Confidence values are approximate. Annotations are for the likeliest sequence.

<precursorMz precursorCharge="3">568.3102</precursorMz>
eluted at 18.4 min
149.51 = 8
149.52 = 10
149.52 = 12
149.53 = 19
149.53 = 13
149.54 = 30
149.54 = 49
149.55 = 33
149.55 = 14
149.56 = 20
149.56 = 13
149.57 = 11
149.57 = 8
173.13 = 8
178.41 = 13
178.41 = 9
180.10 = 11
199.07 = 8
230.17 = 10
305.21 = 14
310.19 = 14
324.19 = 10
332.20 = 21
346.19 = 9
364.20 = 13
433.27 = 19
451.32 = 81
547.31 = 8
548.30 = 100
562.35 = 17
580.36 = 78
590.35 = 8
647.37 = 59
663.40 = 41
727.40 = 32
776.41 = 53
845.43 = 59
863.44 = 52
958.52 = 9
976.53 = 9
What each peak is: tag ion (305.21); y3-CH4SO(2+) (332.20); y3(2+) (364.20); b1 (433.27); y1 (451.32); b2 (548.30); y2-H2O (562.35); y2 (580.36); b3 (647.37); y3-CH4SO (663.40); y3 (727.40); b4 (776.41); b5-H2O (845.43); b5 (863.44); b6-H2O (958.52); b6 (976.53)
Candidates, best first:
  [+304.2071]-QDVESLM[+15.9949]EK[+304.2071] (0.99)
Molecular formula: C60[13C]14H125N13[15N]4O25S
Mass error: -1.0 ppm
Source protein: Coiled-coil domain-containing protein 91 (CCDC91, Q7Z6B0)
Position in protein: 157-165
Taxon: Homo sapiens
Observed mass: 1701.909 Da

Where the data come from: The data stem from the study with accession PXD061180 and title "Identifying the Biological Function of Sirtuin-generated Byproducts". Biological source: Homo sapiens. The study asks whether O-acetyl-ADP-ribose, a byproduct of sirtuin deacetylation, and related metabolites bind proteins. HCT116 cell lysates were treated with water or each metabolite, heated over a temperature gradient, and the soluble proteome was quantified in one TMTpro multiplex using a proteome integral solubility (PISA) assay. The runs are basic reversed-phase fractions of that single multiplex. Sample conditions: strain: HCT116; material: cell lysate; extract: soluble fraction after 48-58 °C heat gradient; multiplexed treatments: water control, O-acetyl-ADP-ribose, ADP-ribose, nicotinamide, NAD, AMP (1 mM each). enzyme=trypsin. Instrument = Orbitrap Fusion Lumos; fragmentation = HCD.